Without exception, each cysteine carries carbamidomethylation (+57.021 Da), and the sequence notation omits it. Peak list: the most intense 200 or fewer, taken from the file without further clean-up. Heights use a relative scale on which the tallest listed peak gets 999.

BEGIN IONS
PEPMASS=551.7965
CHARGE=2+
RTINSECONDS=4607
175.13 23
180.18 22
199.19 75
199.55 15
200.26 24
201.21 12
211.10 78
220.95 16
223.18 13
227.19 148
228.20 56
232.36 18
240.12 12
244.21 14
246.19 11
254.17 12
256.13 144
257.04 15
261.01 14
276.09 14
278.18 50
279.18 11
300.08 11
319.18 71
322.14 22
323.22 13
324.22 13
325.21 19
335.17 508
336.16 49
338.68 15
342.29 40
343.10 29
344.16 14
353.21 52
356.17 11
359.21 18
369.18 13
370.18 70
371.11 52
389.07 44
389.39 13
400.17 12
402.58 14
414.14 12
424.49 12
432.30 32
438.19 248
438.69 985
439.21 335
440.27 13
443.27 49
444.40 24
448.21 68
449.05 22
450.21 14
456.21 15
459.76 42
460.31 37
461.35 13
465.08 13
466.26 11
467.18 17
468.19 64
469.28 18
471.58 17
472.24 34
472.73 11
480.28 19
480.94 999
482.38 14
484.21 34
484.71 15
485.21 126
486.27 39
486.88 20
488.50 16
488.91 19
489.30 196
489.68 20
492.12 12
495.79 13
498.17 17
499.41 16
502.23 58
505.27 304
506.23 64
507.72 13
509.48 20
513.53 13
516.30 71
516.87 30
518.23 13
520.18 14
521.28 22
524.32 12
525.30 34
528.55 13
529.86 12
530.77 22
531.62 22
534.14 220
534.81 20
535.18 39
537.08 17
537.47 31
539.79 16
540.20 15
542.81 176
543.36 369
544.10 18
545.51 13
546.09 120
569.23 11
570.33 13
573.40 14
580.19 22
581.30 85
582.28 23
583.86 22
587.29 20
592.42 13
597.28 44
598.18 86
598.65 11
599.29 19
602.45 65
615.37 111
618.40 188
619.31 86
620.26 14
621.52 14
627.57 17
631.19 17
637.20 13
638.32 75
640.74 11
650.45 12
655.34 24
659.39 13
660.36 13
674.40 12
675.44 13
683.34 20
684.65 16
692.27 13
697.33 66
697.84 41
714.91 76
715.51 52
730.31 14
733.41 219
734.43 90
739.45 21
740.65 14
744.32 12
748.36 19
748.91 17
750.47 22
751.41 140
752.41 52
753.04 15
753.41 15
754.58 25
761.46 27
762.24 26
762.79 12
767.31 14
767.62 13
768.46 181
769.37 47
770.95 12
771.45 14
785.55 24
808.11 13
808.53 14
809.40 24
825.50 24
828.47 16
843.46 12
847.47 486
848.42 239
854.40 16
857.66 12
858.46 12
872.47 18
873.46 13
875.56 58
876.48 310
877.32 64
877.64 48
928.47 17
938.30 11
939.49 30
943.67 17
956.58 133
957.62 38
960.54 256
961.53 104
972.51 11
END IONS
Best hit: AALNDLGIGMK 0.99
Modifications: none
Formula: C47H83N13O15S
Calculated mass: 1101.5852 Da
Precursor mass error: -6.1 ppm
Intensity explained: 45%
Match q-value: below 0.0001
Protein: Tr-type G domain-containing protein (AB1Y20_002218, A0AB34JAH3)
Protein's organism: Prymnesium parvum
Observed mass: 1101.578 Da
Peaks accounted for: y9++ 480.94, y3+ 335.17, y8+ 847.47, y5+ 505.27, y9+ 960.54, y8+ isotope 848.42, y7+ 733.41, y6+ 618.40, b8+ 768.46, prec-H2O++ 542.81, b3+ 256.13, b8-NH3+ 751.41, b10+ 956.58, b5+ 485.21, y9+ isotope 961.53, y7+ isotope 734.43, y6+ isotope 619.31, b6-NH3+ 581.30, b7-NH3+ 638.32, b4+ 370.18, y4+ 448.21, b5-NH3+ 468.19, y5+ isotope 506.23, b4-NH3+ 353.21, b8-NH3+ isotope 752.41, y2+ 278.18, b8+ isotope 769.37, a4+ 342.29, b5+ isotope 486.27, b10+ isotope 957.62, b10-NH3+ 939.49, b9+ 825.50, b7+ 655.34, b6-NH3+ isotope 582.28, b8-H2O+ 750.47, y4+ isotope 449.05, b5-NH3+ isotope 469.28

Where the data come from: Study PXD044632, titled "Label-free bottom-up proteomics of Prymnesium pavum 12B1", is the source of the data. Organism: Prymnesium parvum. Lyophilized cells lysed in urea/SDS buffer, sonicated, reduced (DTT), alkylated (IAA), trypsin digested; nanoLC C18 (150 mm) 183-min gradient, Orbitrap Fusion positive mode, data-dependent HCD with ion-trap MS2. Sample details: strain: 12B1; material: lyophilized cell pellet; extract: tryptic peptides (urea/SDS lysate). The proteins underwent trypsin digestion. MS2 spectra: CID, acquired on Orbitrap Fusion. Fragments were measured at unit resolution, so match them within 0.5 m/z.